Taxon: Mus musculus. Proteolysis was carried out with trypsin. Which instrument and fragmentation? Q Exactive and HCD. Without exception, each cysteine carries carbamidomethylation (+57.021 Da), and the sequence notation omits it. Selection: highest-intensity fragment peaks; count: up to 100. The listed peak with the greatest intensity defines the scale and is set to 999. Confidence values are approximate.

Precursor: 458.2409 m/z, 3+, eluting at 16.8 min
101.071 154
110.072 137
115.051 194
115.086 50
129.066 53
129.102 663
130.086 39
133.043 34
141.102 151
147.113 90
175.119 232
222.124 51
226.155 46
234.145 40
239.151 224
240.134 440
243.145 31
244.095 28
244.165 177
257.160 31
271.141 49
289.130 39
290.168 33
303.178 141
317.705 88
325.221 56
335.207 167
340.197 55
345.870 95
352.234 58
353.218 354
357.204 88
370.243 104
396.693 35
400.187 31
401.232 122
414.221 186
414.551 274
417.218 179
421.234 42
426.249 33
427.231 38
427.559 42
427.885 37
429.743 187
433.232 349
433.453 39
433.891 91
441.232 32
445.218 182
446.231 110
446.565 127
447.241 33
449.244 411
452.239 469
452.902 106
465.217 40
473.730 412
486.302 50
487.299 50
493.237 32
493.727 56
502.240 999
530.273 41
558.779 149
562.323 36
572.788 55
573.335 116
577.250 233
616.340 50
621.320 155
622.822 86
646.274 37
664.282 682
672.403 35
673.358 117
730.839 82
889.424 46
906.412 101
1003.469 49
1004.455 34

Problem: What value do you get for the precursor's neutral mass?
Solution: Taking the proton mass 1.00728 off the m/z and then multiplying by 3 gives 1371.701 Da.

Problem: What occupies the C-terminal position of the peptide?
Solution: R (arginine).

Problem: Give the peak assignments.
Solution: a1 = 101.071; immonium C(cam) = 133.043; y1 = 175.119; b2-H2O = 239.151; b2-NH3 = 240.134; b2 = 257.160; y4^2 = 289.130; y2 = 303.178; internal PK(+114.04) = 340.197; b3-H2O = 352.234; b3-NH3 = 353.218; b3 = 370.243; y3-NH3 = 400.187; y3 = 417.218; internal PK(+114.04)S = 427.231; precursor-H2O^3 = 452.239; y7-H2O^2 = 493.237; y7-NH3^2 = 493.727; y7^2 = 502.240; y8^2 = 558.779; y4 = 577.250; y9^2 = 622.822; y5-H2O = 646.274; y5 = 664.282; y6 = 906.412; y7 = 1003.469

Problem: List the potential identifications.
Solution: QKIPK(+114.04)SCNQR
Assignment confidence: 0.99
Not ruled out: -

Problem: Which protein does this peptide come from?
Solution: Predicted gene, 58608 (Gm58608, A0A9L6KDY4), residues 55 to 64.

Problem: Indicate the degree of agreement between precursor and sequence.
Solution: The calculated m/z equals 458.2420; accordingly, the error equals -2.4 ppm.